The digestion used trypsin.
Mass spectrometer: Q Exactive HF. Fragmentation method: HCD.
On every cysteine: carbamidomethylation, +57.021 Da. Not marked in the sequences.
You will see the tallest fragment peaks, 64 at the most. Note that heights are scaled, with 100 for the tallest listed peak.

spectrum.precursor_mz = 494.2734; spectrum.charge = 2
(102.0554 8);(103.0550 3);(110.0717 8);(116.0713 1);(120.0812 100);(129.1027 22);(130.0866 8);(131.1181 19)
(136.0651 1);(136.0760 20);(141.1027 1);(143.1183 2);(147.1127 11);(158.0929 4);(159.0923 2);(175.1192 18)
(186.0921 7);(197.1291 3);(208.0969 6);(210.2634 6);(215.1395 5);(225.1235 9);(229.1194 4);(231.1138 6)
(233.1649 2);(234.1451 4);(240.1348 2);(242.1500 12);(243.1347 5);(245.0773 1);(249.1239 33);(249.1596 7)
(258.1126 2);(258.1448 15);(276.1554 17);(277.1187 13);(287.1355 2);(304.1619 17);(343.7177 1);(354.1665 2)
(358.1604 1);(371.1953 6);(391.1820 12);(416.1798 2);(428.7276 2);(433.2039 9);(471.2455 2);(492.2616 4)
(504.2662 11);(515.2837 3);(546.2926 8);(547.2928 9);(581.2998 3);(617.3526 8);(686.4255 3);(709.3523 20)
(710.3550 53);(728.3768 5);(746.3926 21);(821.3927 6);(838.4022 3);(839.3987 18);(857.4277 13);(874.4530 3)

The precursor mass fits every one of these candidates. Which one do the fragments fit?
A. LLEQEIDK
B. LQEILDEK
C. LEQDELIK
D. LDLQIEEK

B fits best.

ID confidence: secure, 99%
Peak labels: {"147.11": "y1", "276.16": "y2", "391.18": "y3", "504.27": "y4", "617.35": "y5", "746.39": "y6", "874.45": "y7", "242.15": "b2", "371.20": "b3", "129.10": "y1-H2O", "130.09": "y1-NH3", "258.14": "y2-H2O", "728.38": "y6-H2O", "857.43": "y7-NH3", "428.73": "y7-H2O++", "225.12": "b2-NH3", "354.17": "b3-NH3", "358.16": "internal-LDE", "471.25": "internal-EILD", "102.06": "imm(E)"}